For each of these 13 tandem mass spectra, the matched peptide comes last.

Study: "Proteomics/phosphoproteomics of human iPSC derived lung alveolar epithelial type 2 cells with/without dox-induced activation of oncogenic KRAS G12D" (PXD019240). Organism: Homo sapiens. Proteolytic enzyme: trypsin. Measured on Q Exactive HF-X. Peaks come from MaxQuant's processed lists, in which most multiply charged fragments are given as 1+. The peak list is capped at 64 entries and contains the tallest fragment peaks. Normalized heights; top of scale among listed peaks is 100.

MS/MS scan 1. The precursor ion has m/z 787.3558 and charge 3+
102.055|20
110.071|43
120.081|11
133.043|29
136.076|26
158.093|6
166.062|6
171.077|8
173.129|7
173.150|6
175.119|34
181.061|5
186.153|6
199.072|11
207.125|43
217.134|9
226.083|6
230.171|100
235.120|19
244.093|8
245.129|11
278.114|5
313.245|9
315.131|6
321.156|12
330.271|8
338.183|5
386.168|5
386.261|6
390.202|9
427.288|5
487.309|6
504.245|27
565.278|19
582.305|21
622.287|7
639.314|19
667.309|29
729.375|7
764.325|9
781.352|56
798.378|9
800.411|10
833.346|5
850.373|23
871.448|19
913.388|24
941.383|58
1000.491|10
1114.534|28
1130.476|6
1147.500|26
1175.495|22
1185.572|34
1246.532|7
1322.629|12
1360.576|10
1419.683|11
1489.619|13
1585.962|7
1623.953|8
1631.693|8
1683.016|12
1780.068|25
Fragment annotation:
102.055 → immonium E
110.071 → immonium H
120.081 → immonium F
133.043 → immonium C(cam)
136.076 → immonium Y
158.093 → y1-NH3
175.119 → y1
207.125 → PH-CO internal
217.134 → FP-CO internal
226.083 → NE-H2O internal
230.171 → whole tag
235.120 → PH internal
244.093 → NE internal
245.129 → FP internal
278.114 → NY internal
315.131 → ANE internal
321.156 → y2-NH3
338.183 → y2
386.168 → ANEA internal
390.202 → b1
504.245 → b2
565.278 → y4-NH3
582.305 → y4
639.314 → a3
667.309 → b3
729.375 → y5
764.325 → b4-NH3
781.352 → b4
800.411 → y6
871.448 → y7
913.388 → a5
941.383 → b5
1000.491 → y8
1114.534 → y9
1147.500 → a7
1175.495 → b7
1185.572 → y10
1246.532 → b8
1322.629 → y11
1360.576 → b9
1419.683 → y12
1489.619 → b10
1631.693 → b12
First choice: [TMT6plex]-C[Carbamidomethyl]NYNC[Carbamidomethyl]PHANEAAFPFYR
Estimated confidence: 99%
Molecular formula: C102[13C]4H147N28[15N]O29S2; Intensity explained: 83%; Taxon: Homo sapiens; Order taken from the database: P14-F15

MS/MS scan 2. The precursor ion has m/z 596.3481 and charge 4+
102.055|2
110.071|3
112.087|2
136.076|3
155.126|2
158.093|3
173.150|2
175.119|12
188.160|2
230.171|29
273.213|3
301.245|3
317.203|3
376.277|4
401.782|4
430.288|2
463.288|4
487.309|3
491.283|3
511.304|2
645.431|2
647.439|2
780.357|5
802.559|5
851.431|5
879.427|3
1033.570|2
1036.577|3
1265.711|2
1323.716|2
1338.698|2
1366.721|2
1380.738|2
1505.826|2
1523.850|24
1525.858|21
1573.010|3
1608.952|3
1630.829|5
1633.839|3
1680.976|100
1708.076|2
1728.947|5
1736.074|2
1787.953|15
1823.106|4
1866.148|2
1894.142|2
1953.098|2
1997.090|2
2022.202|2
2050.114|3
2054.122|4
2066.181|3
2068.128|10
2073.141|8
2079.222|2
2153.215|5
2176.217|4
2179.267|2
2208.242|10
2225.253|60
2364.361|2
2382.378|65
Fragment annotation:
102.055 → immonium E
112.087 → immonium R-NH3
136.076 → immonium Y
158.093 → y1-NH3
175.119 → y1
230.171 → whole tag
317.203 → b1
430.288 → b2
487.309 → b3
1338.698 → y10
1573.010 → b9
1708.076 → a10
1736.074 → b10
1823.106 → b11
1866.148 → a12
1894.142 → b12
1953.098 → y14
2022.202 → b13
2066.181 → y15
2079.222 → b14
2382.378 → precursor
First choice: [TMT6plex]-SLGLSK[TMT6plex]GNK[TMT6plex]YSAQGER
Estimated confidence: 90%
Molecular formula: C95[13C]12H179N26[15N]3O31; Intensity explained: 30%; Taxon: Homo sapiens; Order taken from the database: L4-K6, G7-K9

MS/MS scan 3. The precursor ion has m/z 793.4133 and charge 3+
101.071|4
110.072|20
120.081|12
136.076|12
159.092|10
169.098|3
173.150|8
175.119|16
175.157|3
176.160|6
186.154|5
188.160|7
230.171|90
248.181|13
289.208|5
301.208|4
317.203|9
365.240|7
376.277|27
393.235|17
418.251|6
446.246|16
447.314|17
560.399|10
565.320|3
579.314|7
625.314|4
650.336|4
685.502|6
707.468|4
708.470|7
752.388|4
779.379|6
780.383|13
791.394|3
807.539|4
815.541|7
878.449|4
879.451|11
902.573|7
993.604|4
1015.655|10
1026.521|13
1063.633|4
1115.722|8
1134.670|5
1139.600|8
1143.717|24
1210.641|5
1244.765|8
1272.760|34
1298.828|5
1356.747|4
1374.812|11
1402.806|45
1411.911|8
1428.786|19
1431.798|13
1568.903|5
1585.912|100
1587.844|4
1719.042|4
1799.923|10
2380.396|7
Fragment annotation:
136.076 → immonium Y
159.092 → immonium W
175.119 → y1
230.171 → whole tag
365.240 → a1
393.235 → b1
579.314 → b2
625.314 → y5
791.394 → b4
1587.844 → y11
1799.923 → y13
First choice: [TMT6plex]-YWPDEYALK[TMT6plex]EYGVMR
Estimated confidence: 90%
Molecular formula: C106[13C]8H166N22[15N]2O29S; Intensity explained: 23%; Taxon: Homo sapiens; Order taken from the database: P3-D4, E5-E10, Y11-M14

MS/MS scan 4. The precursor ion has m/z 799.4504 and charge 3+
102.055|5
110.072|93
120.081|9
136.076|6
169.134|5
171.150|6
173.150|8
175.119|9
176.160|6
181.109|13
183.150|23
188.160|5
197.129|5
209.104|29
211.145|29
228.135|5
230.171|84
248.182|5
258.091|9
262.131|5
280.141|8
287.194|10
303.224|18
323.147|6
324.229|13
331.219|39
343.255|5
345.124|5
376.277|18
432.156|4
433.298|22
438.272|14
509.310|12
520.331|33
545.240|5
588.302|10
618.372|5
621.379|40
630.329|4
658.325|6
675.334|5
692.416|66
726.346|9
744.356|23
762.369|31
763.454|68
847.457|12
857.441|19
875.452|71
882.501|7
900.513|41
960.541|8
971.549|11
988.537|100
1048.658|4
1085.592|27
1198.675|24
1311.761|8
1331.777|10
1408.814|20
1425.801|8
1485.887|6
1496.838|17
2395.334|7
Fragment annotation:
110.072 → immonium H
181.109 → AH-CO internal
183.150 → LP-CO internal
209.104 → AH internal
211.145 → LP internal
228.135 → LN internal
230.171 → whole tag
258.091 → PC[Carbamidomethyl] internal
280.141 → AHA internal
303.224 → a1
323.147 → NAH internal
324.229 → LLP internal
331.219 → b1
345.124 → PC[Carbamidomethyl]S internal
376.277 → y1
432.156 → PC[Carbamidomethyl]SS internal
433.298 → y2
438.272 → PLLN internal
509.310 → PLLNA internal
520.331 → y3
545.240 → PC[Carbamidomethyl]SSL internal
588.302 → b3
621.379 → y4
658.325 → PC[Carbamidomethyl]SSLL internal
675.334 → b4
692.416 → y5
744.356 → b5-H2O
762.369 → b5
763.454 → y6
847.457 → a6
857.441 → b6-H2O
875.452 → b6
882.501 → y7-H2O
900.513 → y7
960.541 → a7
971.549 → y8
988.537 → b7
1085.592 → b8
1198.675 → b9
1311.761 → b10
1408.814 → y12
1425.801 → b11
1496.838 → b12
First choice: [TMT6plex]-TPC[Carbamidomethyl]SSLLPLLNAHAATSGK[TMT6plex]
Estimated confidence: 99%
Molecular formula: C99[13C]8H180N26[15N]2O31S; Intensity explained: 89%; Taxon: Homo sapiens; Order taken from the database: P2-C3

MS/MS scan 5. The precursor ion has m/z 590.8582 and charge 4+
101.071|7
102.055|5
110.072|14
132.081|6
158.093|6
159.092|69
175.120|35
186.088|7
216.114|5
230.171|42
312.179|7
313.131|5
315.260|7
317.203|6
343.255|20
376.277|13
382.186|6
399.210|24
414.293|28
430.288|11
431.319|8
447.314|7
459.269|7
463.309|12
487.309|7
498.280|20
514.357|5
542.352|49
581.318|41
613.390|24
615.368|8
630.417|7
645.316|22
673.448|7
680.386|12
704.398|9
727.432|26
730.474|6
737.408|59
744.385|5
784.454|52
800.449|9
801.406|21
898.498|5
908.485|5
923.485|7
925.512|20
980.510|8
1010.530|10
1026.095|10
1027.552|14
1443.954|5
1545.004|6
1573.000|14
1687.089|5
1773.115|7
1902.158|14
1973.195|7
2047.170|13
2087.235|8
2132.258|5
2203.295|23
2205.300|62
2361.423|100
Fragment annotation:
102.055 → immonium E
158.093 → y1-NH3
175.120 → y1
230.171 → whole tag
317.203 → b1
430.288 → b2
459.269 → y4
1443.954 → b7
1545.004 → a8
1573.000 → b8
1773.115 → b10
1902.158 → b11
1973.195 → b12
2087.235 → b13
First choice: [TMT6plex]-SLK[TMT6plex]IK[TMT6plex]GEELSEANVR
Estimated confidence: 90%
Molecular formula: C95[13C]12H185N24[15N]3O31; Intensity explained: 16%; Taxon: Homo sapiens; Order taken from the database: K3-E7, L9-S10

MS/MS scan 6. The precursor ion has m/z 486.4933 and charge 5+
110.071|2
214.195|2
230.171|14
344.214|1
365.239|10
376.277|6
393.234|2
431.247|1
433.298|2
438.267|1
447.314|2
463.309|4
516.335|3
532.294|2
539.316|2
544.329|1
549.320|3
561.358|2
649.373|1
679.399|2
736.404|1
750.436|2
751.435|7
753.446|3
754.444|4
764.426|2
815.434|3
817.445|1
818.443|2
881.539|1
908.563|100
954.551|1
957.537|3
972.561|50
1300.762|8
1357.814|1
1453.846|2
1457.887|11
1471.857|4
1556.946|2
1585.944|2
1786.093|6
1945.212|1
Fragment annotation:
110.071 → immonium H
230.171 → whole tag
376.277 → y1
438.267 → b2
447.314 → y2
539.316 → b3
544.329 → y3-NH3
561.358 → y3
764.426 → b5
1357.814 → b8
1453.846 → b9-H2O
1471.857 → b9
First choice: [TMT6plex]-AHTPQVHK[TMT6plex]NIPSVNAK[TMT6plex]
Estimated confidence: 90%
Molecular formula: C100[13C]12H185N28[15N]3O28; Intensity explained: 14%; Taxon: Homo sapiens; Order taken from the database: A1-H2, P4-Q5, V6-K8, I10-V13

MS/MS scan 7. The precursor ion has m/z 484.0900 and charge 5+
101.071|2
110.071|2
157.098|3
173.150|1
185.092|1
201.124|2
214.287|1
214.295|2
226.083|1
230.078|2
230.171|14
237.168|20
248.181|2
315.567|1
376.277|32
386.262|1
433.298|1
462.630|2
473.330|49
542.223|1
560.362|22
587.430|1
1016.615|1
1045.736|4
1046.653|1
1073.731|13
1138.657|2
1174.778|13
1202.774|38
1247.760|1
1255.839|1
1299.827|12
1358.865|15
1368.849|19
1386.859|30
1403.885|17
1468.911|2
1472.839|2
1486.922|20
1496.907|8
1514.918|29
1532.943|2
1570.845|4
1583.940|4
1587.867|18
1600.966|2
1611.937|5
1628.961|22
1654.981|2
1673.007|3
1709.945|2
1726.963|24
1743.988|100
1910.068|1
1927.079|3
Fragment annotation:
101.071 → immonium Q
157.098 → PS-CO internal
185.092 → PS internal
201.124 → IS internal
230.078 → ND internal
230.171 → whole tag
237.168 → y2^2
315.567 → b2^3
376.277 → y1
473.330 → y2
542.223 → PSQND internal
560.362 → y3
587.430 → b1
1045.736 → a3
1073.731 → b3
1174.778 → a4
1202.774 → b4
1299.827 → b5
1358.865 → a6
1368.849 → b6-H2O
1386.859 → b6
1486.922 → a7
1496.907 → b7-H2O
1514.918 → b7
1600.966 → a8
1611.937 → b8-NH3
1628.961 → b8
1726.963 → b9-NH3
1743.988 → b9
1927.079 → b11-NH3
First choice: [TMT6plex]-K[TMT6plex]K[TMT6plex]EEPSQNDISPK[TMT6plex]
Estimated confidence: 99%
Molecular formula: C95[13C]16H186N22[15N]4O32; Intensity explained: 86%; Taxon: Homo sapiens; Order taken from the database: none

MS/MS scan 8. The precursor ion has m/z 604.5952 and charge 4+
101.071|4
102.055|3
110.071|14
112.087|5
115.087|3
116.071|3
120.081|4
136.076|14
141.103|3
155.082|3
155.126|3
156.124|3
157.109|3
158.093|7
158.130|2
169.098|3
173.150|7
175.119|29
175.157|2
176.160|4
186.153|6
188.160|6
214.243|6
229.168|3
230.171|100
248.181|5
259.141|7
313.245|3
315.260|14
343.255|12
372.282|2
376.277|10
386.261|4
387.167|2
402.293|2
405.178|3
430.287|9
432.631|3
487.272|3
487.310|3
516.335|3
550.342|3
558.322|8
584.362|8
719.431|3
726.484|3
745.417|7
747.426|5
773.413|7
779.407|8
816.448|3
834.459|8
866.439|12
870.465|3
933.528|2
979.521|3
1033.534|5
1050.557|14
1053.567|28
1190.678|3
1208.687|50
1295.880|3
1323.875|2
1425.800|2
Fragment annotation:
101.071 → immonium Q
112.087 → immonium R-NH3
136.076 → immonium Y
230.171 → whole tag
376.277 → y1
550.342 → y3
558.322 → b3
745.417 → a5
773.413 → b5
870.465 → b6
933.528 → b12^2
1033.534 → b7
First choice: [TMT6plex]-RGDSQPYQALK[TMT6plex]YSSK[TMT6plex]
Estimated confidence: 90%
Molecular formula: C99[13C]12H178N25[15N]3O31; Intensity explained: 33%; Taxon: Homo sapiens; Order taken from the database: R1-D3, S4-Q5, Q8-Y12

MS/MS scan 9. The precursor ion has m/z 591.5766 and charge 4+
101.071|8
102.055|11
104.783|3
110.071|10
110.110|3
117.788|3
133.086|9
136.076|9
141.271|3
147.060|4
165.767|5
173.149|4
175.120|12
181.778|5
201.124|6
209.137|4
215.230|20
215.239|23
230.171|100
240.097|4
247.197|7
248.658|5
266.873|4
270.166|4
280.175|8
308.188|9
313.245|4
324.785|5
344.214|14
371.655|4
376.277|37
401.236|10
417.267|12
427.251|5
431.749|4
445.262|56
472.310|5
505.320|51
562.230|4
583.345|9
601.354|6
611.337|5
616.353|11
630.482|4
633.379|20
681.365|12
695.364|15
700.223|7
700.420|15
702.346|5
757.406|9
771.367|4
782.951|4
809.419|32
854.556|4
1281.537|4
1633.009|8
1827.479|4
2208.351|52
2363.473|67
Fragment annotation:
101.071 → immonium Q
102.055 → immonium E
230.171 → whole tag
308.188 → y3-H2O^2
344.214 → b1
376.277 → y1
417.267 → a2
427.251 → b2-H2O
445.262 → b2
505.320 → y2
583.345 → ENK[TMT6plex]-H2O internal
601.354 → ENK[TMT6plex] internal
616.353 → y3-NH3
633.379 → y3
695.364 → b8^2
700.420 → NK[TMT6plex]LD internal
702.346 → b4
771.367 → b5-H2O
809.419 → b10^2
First choice: [TMT6plex]-NTPC[Carbamidomethyl]SENK[TMT6plex]LDIQEK[TMT6plex]
Estimated confidence: 99%
Molecular formula: C92[13C]12H174N23[15N]3O33S; Intensity explained: 53%; Taxon: Homo sapiens; Order taken from the database: P3-C4, S5-K8, L9-D10

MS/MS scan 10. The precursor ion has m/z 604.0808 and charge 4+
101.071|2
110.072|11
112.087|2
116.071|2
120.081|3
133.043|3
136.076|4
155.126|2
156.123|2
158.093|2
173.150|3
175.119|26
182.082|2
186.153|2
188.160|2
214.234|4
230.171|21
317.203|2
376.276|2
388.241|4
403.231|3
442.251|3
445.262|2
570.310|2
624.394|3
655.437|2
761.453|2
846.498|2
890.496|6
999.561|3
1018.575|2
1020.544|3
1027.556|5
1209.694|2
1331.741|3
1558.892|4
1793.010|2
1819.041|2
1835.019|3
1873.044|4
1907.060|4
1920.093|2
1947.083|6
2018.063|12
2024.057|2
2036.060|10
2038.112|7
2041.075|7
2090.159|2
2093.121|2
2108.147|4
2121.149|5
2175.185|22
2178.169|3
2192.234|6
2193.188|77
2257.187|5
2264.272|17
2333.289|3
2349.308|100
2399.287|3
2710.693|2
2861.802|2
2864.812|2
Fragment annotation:
101.071 → immonium Q
112.087 → immonium R-NH3
120.081 → immonium F
158.093 → y1-NH3
175.119 → y1
230.171 → whole tag
403.231 → y3
442.251 → b2-CH4SO
570.310 → b3-CH4SO
890.496 → y10^2
1018.575 → y6
1331.741 → b7-CH4SO
1947.083 → b10-CH4SO
2175.185 → b12-CH4SO
First choice: [TMT6plex]-M[Oxidation]EQFQK[TMT6plex]EK[TMT6plex]EELDR
Estimated confidence: 90%
Molecular formula: C96[13C]12H176N23[15N]3O33S; Intensity explained: 22%; Taxon: Homo sapiens; Order taken from the database: M1-Q3, F4-E7, K8-E10, L11-D12

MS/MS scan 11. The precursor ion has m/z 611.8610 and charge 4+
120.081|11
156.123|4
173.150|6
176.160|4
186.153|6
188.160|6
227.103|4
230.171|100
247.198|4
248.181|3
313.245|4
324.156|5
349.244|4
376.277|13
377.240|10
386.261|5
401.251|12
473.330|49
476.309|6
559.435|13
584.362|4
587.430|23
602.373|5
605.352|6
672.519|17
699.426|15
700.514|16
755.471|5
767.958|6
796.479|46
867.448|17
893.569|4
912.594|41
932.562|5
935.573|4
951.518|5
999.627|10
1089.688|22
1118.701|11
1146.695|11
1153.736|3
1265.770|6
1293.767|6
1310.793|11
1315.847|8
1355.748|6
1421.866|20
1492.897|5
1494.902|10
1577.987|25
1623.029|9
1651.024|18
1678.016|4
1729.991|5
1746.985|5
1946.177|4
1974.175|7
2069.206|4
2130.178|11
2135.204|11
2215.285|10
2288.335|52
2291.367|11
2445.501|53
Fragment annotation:
120.081 → immonium F
230.171 → whole tag
349.244 → a1
376.277 → y1
377.240 → b1
476.309 → b2
605.352 → b3
867.448 → b5
893.569 → y3
1089.688 → y5
1355.748 → b7
1577.987 → y7
First choice: [TMT6plex]-FVEFDMK[TMT6plex]PVC[Carbamidomethyl]K[TMT6plex]K[TMT6plex]
Estimated confidence: 90%
Molecular formula: C102[13C]16H190N20[15N]4O26S2; Intensity explained: 26%; Taxon: Homo sapiens; Order taken from the database: F4-D5, M6-K7, P8-V9, C10-K11

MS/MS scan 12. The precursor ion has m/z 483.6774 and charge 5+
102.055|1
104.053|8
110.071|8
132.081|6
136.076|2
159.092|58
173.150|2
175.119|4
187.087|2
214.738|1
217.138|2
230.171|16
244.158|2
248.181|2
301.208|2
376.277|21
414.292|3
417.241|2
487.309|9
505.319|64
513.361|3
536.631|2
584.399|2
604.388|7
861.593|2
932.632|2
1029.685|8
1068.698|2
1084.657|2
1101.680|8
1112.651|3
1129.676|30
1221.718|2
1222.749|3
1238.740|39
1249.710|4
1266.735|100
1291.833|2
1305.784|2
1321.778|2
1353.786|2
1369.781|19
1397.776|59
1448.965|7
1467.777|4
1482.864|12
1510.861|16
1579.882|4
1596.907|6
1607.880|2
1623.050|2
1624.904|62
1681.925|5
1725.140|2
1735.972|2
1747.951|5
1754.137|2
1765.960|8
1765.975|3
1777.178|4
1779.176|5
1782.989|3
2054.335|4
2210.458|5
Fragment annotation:
102.055 → immonium E
104.053 → immonium M
110.071 → immonium H
159.092 → immonium W
230.171 → whole tag
244.158 → y2-H2O^2
376.277 → y1
487.309 → y2-H2O
505.319 → y2
604.388 → y3
1101.680 → a5
1112.651 → b5-NH3
1129.676 → b5
1238.740 → a6
1249.710 → b6-NH3
1266.735 → b6
1369.781 → a7
1397.776 → b7
1482.864 → a8
1510.861 → b8
1596.907 → a9
1607.880 → b9-NH3
1624.904 → b9
First choice: [TMT6plex]-RK[TMT6plex]EQEHMINWVEK[TMT6plex]
Estimated confidence: 99%
Molecular formula: C99[13C]12H179N26[15N]3O28S; Intensity explained: 81%; Taxon: Homo sapiens; Order taken from the database: R1-E5

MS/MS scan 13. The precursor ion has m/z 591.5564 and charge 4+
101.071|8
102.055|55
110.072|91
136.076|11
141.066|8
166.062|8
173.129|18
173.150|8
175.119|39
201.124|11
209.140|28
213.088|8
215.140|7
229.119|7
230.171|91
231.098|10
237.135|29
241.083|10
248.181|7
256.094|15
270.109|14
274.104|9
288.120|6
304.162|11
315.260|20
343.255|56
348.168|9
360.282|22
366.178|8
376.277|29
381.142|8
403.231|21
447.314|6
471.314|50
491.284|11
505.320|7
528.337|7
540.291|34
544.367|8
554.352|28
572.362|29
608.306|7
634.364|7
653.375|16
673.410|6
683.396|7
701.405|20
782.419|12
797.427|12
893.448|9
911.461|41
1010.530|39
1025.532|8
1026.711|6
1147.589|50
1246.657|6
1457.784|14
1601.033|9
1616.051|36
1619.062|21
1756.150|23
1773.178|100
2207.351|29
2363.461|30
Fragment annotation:
101.071 → immonium Q
102.055 → immonium E
110.072 → immonium H
175.119 → y1
201.124 → EV-CO internal
209.140 → VH-CO internal
213.088 → TE-H2O internal
229.119 → EV internal
230.171 → whole tag
231.098 → TE internal
237.135 → VH internal
270.109 → EGT-H2O internal
288.120 → EGT internal
304.162 → y2
315.260 → a1
343.255 → b1
348.168 → EVH-H2O internal
366.178 → EVH internal
403.231 → y3
471.314 → b2
540.291 → y4
544.367 → a3
554.352 → b3-H2O
572.362 → b3
653.375 → y5
673.410 → a4
683.396 → b4-H2O
701.405 → b4
782.419 → y6
893.448 → y7-H2O
911.461 → y7
1010.530 → y8
1147.589 → y9
1246.657 → y10
First choice: [TMT6plex]-IQTEEGTEVHVEELHVER
Estimated confidence: 99%
Molecular formula: C98[13C]4H164N27[15N]O36; Intensity explained: 64%; Taxon: Homo sapiens; Order taken from the database: E5-E8